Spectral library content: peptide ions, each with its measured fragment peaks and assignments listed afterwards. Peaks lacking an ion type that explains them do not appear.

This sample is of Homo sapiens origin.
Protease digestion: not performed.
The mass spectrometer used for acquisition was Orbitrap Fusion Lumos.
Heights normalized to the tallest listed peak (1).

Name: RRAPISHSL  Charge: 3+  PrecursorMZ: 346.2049
110.072;0.261 [imm H]
132.103;0.076 [y1]
197.104;0.030 [internal-SH-CO]
201.124;0.020 [y2-H2O]
219.135;0.078 [y2]
225.099;0.044 [internal-SH]
296.184;0.019 [b2-NH3]
313.210;0.036 [b2]
338.184;0.020 [y3-H2O]
356.253;0.051 [a3]
367.222;0.096 [b3-NH3]
384.247;0.018 [b3]
425.216;0.026 [y4-H2O]
443.227;0.014 [y4]
464.274;0.010 [b4-NH3]
481.301;0.016 [b4]
566.391;0.160 [a5]
577.359;0.035 [b5-NH3]
594.385;0.064 [b5]
653.424;0.171 [a6]
663.408;0.194 [b6-H2O]
664.392;0.057 [b6-NH3]
681.418;0.408 [b6]
790.482;1.000 [a7]
800.466;0.038 [b7-H2O]
818.477;0.360 [b7]
877.514;0.122 [a8]
887.499;0.035 [b8-H2O]
888.483;0.020 [b8-NH3]
905.510;0.186 [b8]
1036.604;0.050 [precursor]
Match probability: 99%